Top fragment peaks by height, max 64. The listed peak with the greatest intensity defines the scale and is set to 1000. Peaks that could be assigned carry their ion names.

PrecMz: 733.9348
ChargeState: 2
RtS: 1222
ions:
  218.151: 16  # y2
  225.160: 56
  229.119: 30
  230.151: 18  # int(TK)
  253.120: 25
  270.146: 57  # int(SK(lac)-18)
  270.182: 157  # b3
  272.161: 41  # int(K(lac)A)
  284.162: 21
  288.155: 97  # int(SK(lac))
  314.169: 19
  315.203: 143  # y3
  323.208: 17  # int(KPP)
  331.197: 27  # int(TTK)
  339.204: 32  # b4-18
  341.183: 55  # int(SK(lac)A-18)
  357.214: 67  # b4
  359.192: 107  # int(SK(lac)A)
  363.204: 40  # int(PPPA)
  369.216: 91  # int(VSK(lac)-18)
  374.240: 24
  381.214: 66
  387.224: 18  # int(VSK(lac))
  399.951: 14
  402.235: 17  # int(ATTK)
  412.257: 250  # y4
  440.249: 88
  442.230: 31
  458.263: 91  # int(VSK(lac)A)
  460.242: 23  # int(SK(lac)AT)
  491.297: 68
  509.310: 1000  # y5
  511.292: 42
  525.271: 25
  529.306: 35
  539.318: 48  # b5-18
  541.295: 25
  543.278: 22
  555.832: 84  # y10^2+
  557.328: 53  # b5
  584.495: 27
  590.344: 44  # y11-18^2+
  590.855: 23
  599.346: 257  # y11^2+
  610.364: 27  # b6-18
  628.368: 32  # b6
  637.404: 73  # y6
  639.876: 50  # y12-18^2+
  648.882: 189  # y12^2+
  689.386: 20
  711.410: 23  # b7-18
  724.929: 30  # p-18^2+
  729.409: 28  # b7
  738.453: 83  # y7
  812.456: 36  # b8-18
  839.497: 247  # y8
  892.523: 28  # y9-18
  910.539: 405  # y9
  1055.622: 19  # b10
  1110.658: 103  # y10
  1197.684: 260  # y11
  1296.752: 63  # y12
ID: AVVSK(lac)ATTKPPPAK (prob. 90%)
Elemental formula: C66H115N17O20; Cleavages seen: 11 of 13; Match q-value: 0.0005; Species: Homo sapiens; Observed mass: 1465.855 Da; Residues whose order the peaks leave open: A1-V2, A13-K14

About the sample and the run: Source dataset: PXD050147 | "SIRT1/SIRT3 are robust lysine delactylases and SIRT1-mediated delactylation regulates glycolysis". Sampled organism(s): Homo sapiens. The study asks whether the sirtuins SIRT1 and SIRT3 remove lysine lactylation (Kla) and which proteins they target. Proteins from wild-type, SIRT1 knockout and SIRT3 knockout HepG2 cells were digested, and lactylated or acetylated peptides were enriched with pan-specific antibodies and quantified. Recorded for this sample: strain: HepG2; material: cells; health: hepatoblastoma; genotype: wild type; extract: lysine lactylation peptide enrichment (pan anti-Kla). Digest: trypsin. Fragment spectra were generated by HCD and measured on Q Exactive HF.